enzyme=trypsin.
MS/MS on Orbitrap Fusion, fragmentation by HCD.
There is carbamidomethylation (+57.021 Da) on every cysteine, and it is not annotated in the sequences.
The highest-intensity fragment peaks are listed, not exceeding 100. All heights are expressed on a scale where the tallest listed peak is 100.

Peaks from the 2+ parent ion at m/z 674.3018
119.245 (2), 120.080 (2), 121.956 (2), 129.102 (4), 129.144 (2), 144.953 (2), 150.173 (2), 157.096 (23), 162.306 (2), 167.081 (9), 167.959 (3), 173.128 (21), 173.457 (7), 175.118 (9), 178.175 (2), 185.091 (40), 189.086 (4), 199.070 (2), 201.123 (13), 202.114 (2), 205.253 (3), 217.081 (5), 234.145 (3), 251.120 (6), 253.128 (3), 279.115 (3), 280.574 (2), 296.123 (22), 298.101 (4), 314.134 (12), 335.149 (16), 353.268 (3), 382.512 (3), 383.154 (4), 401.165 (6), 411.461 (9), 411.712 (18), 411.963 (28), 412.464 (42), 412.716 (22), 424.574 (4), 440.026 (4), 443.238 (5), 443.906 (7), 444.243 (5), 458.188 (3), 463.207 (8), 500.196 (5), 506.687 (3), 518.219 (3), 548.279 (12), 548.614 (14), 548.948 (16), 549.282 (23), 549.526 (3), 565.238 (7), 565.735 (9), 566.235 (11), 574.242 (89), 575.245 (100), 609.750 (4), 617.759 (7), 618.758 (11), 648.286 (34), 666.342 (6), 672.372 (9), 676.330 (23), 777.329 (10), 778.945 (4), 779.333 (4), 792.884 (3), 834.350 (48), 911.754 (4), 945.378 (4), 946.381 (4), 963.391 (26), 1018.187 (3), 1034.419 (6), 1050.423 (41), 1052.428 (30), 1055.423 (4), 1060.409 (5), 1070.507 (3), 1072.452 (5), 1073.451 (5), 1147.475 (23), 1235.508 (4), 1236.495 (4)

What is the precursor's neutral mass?
A neutral mass of 1346.589 Da follows from (m/z − 1.00728) × 2.

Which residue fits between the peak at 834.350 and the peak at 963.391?
Taking the difference yields 129.041, in agreement with glutamate (E), residue mass 129.043.

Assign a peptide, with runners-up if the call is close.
{"ISPSEGEANQCR": "99%"}

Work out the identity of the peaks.
173.128 a2
175.118 y1
201.123 b2
296.123 int PSE-H2O
314.134 int PSE
335.149 y2
401.165 int SPSE
463.207 y3
500.196 int PSEGE
565.238 y10-H2O++
565.735 y10-H2O++ isotope
566.235 y10-H2O++ 2nd isotope
574.242 y10++
617.759 y11++
648.286 y5
777.329 y6
834.350 y7
945.378 y8-H2O
946.381 y8-H2O isotope
963.391 y8
1050.423 y9
1147.475 y10

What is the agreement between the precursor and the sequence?
Computed m/z 674.3015, giving +0.4 ppm error.

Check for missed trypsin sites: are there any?
It has none.

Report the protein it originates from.
AsmA family protein YhjG (yhjG, P37645), residues 667 to 678.